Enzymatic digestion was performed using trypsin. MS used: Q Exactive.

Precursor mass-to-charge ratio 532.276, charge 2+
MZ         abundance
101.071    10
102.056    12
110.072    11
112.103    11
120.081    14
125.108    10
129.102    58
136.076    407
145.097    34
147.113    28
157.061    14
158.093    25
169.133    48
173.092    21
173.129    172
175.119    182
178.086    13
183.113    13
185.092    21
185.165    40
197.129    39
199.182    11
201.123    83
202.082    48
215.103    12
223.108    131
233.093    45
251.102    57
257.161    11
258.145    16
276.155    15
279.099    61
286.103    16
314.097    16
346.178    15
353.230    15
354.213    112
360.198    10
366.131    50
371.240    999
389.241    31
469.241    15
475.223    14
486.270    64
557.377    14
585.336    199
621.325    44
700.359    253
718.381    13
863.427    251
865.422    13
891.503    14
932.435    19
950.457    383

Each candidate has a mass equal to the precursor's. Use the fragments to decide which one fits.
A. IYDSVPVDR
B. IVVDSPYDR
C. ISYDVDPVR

C fits best. Looking at matched b and y ions, we get 4 for A, 2 for B and 8 for C.

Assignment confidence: 0.99
Peaks accounted for: 136.076 imm. Y, 158.093 y1-NH3+, 169.133 internal-PV-CO, 173.129 a2+, 175.119 y1+, 183.113 b2-H2O+, 197.129 internal-PV, 201.123 b2+, 215.103 internal-DV, 223.108 internal-SY-CO, 233.093 internal-SY-H2O, 251.102 internal-SY, 257.161 y2-NH3+, 279.099 internal-YD, 346.178 b3-H2O+, 353.230 y3-H2O+, 354.213 y3-NH3+, 366.131 internal-SYD, 371.240 y3+, 469.241 y4-NH3+, 486.270 y4+, 585.336 y5+, 700.359 y6+, 863.427 y7+, 950.457 y8+